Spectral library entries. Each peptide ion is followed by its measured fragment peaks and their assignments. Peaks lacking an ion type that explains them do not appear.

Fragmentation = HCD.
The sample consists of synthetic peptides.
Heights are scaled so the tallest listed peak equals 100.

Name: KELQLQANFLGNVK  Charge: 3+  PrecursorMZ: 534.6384
120.081[25%] <F immonium>; 129.102[14%] <y1-18>; 147.113[7%] <y1>
186.087[8%] <int AN>; 242.150[22%] <int LQ>; 250.147[9%] <b4^2>
306.689[14%] <b5^2>; 339.203[10%] <y6^2>; 370.719[23%] <b6^2>
406.237[11%] <b7^2>; 417.245[100%] <y4>; 463.258[6%] <b8^2>
463.760[7%] <b8^2 iso1>; 482.260[19%] <b4-17>; 487.261[7%] <y9-17^2>
499.287[59%] <b4>; 528.966[12%] <parent-17^3>; 530.329[93%] <y5>
536.793[24%] <b9^2>; 595.344[9%] <b5-17>; 612.371[51%] <b5>
677.398[58%] <y6>; 723.404[7%] <b6-17>; 740.430[32%] <b6>
774.414[10%] <y7-17>; 791.441[52%] <y7>; 811.468[17%] <b7>
845.451[27%] <y8-17>; 862.478[62%] <y8>; 908.486[6%] <b8-17>
925.510[25%] <b8>; 973.510[6%] <y9-17>; 1072.579[10%] <b9>
Match probability: 99%

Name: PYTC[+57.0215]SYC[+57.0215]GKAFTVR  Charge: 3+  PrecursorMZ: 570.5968
136.076[2%] <Y immonium>; 175.119[3%] <y1>; 186.124[1%] <int GK>
233.128[26%] <a2>; 261.123[18%] <b2>; 346.154[1%] <int C[+57.0215]GK>
361.224[1%] <y6^2>; 362.171[5%] <b3>; 375.234[1%] <y3>
469.749[2%] <y8^2>; 522.205[1%] <b4>; 522.303[3%] <y4>
551.278[3%] <y9^2>; 564.593[81%] <parent-18^3>; 593.339[7%] <y5>
674.811[16%] <y11^2>; 716.332[1%] <y12-18^2>; 716.827[1%] <y12-17^2>
725.333[100%] <y12^2>; 778.462[3%] <y7>; 797.858[2%] <y13-18^2>
806.865[34%] <y13^2>; 938.487[1%] <y8>
Match probability: 99%

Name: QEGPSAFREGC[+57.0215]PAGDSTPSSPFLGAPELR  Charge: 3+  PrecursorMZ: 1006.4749
230.113[10%] <a2>; 258.108[16%] <b2>; 288.202[11%] <y2>
315.129[7%] <b3>; 341.145[17%] <int PAGD>; 500.285[13%] <y9^2>
514.298[28%] <y4>; 585.331[7%] <y5>; 635.844[41%] <y12^2>
642.357[41%] <y6>; 755.442[18%] <y7>; 771.327[14%] <b15-18^2>
780.328[7%] <b15^2>; 814.842[8%] <b16-18^2>; 865.367[18%] <b17-18^2>
874.371[10%] <b17^2>; 899.954[10%] <y18^2>; 902.510[7%] <y8>
999.564[65%] <y9>; 1000.807[66%] <parent-17^3>; 1086.598[13%] <y10>
1173.627[12%] <y11>; 1202.490[28%] <b11-17>; 1219.516[14%] <b11>
1270.680[100%] <y12>; 1352.151[7%] <y26^2>; 1380.659[16%] <y27^2>
1458.761[8%] <y14>; 1730.709[8%] <b17-17>; 1747.735[8%] <b17>
Match probability: 99%